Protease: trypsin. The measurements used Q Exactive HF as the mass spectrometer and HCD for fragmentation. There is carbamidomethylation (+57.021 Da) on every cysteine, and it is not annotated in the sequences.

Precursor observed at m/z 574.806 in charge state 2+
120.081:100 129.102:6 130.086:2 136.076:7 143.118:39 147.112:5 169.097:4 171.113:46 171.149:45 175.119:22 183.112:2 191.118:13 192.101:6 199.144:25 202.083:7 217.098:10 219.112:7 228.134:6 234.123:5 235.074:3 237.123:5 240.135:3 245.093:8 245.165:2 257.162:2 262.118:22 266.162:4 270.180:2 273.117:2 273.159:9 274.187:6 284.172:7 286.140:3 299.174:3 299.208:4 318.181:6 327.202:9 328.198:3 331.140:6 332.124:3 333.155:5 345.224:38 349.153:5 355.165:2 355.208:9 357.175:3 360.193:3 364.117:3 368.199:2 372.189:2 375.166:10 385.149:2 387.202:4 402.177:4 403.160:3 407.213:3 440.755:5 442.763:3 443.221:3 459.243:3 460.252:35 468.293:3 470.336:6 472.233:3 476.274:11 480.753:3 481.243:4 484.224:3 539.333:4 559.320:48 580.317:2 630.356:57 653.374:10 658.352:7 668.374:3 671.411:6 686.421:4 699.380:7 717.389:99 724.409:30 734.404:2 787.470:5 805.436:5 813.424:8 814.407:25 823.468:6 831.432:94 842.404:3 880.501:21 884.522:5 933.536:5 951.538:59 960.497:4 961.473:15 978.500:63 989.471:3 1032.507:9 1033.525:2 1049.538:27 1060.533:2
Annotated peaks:
ion	m/z
imm(F)	120.081
y7	717.389
y8	831.432
y9	978.500
y6	630.356
y5	559.320
b2	171.113
a2	143.118
y3	345.224
y4	460.252
y10	1049.538
y8-NH3	814.407
y1	175.119
FN internal	262.118
y9-NH3	961.473
AF-CO internal	191.118
y10-NH3	1032.507
y8-H2O	813.424
AF internal	219.112
y7-H2O	699.380
NS internal	202.083
b3	318.181
y2	274.187
FNS-H2O internal	331.140
FNS internal	349.153
FN-CO internal	234.123
AFN internal	333.155
y9-H2O	960.497
y9-NH3^2+	481.243
AVD internal	286.140
y4-NH3	443.221
y9-H2O^2+	480.753
y3-NH3	328.198
AVDA internal	357.175
y8-H2O^2+	407.213
NSA internal	273.117
NSAV internal	372.189
y2-NH3	257.162
Likeliest peptide: VAFNSAVDAVR
Confidence in the match: very strong, 99%
PTMs: none; Formula: C50H81N15O16; Theoretical neutral mass: 1147.5986 Da; Cleavages seen: 10 of 10; Precursor neutral mass: 1147.597 Da; Order taken from the database: none